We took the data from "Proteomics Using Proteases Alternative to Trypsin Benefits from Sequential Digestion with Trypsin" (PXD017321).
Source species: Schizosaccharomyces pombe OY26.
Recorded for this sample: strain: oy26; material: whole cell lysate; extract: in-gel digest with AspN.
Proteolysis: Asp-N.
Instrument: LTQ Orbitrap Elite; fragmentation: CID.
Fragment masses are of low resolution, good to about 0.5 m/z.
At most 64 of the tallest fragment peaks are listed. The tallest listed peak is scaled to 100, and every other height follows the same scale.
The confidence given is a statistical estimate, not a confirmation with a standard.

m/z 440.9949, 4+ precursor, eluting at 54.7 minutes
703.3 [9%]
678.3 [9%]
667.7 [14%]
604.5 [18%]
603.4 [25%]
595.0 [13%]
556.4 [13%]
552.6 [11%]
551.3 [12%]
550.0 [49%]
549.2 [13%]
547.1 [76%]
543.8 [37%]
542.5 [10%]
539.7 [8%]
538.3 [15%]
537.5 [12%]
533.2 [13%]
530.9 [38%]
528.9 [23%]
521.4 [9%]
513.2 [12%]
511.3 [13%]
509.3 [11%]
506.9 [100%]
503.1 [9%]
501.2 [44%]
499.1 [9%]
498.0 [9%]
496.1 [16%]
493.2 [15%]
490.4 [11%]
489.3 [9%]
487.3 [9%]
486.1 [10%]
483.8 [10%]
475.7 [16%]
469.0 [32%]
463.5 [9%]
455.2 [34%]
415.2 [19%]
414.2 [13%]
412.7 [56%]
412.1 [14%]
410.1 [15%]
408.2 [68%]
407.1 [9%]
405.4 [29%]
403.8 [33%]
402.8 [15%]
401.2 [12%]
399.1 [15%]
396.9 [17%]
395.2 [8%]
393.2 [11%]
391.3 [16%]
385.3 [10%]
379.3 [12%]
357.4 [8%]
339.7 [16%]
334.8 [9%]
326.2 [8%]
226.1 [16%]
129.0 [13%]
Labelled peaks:
226.1  b2-H2O
326.2  b6-H2O^2
469.0  y12^3
486.1  b9^2
506.9  y13^3
542.5  b10^2
543.8  b14^3
547.1  y9^2
550.0  y4
556.4  b5
603.4  y10^2
678.3  y5
Assignment: DKLAKLTEAIKEKC(+57.02)N
Estimated probability: 99%
Modified residues: carbamidomethylation on C14
Theoretical neutral mass: 1759.9502 Da
Error: +0.2 ppm
Explained intensity: 31%
Protein match: Coronin-like protein crn1 (crn1, O13923)
Protein positions: 587-601
Protein's organism: Schizosaccharomyces pombe
Precursor neutral mass: 1759.950 Da
Stretches of unproven order: D1-K2, A4-K5, T7-A9, E12-C14